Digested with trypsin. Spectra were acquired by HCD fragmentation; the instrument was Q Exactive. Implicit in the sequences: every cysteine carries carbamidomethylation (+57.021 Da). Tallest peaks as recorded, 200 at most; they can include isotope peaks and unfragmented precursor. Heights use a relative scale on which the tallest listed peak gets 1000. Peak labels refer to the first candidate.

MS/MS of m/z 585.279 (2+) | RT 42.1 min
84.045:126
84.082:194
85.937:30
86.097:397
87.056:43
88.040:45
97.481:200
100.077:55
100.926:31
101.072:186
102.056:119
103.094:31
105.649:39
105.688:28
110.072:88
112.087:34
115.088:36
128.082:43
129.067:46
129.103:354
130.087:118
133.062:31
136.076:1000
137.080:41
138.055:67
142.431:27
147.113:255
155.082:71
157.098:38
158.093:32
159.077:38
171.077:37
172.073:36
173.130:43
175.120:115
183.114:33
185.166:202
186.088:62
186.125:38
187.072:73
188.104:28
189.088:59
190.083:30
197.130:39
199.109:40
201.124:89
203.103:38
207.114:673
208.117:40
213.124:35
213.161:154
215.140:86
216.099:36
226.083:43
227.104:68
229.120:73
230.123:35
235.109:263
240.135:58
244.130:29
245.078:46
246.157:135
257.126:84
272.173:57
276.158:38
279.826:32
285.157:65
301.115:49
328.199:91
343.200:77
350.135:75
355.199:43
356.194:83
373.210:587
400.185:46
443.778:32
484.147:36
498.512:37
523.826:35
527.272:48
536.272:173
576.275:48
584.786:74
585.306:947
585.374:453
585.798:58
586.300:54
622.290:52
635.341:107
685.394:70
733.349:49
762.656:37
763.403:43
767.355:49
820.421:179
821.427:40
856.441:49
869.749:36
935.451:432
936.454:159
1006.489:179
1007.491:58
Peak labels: imm Y = 136.076; a2 = 207.114; y3 = 373.210; y8 = 935.451; y1-H2O = 129.103; b2 = 235.109; y1 = 147.113; imm K-NH3 = 84.082; imm Q = 101.072; y9 = 1006.489; y7 = 820.421; y4 = 536.272; y8 M+1 = 936.454; imm E-H2O = 84.045; imm E = 102.056; y1-NH3 = 130.087; y5 = 635.341; b3 = 350.135; internal AN(deam) = 187.072; internal PE = 227.104; internal GQV = 285.157; internal GQ = 186.088; y9 M+1 = 1007.491; internal N(deam)GQ = 301.115; precursor-H2O++ = 576.275; internal N(deam)GQV = 400.185; y3-H2O = 355.199; y6 = 763.403; imm Y M+1 = 137.080; a2 M+1 = 208.117; internal PE-CO = 199.109; y7 M+1 = 821.427; internal AN(deam)-CO = 159.077; y2 = 276.158; internal GQ-CO = 158.093
Sequence: YAN(deam)GQVYPEK (secure, 99%)
Modifications: deamidation on N3
Formula: C53H76N12O18
Calculated mass: 1168.5401 Da
Intensity explained: 52%
Cleavages seen: 9 of 9
Residues the ladder does not order: none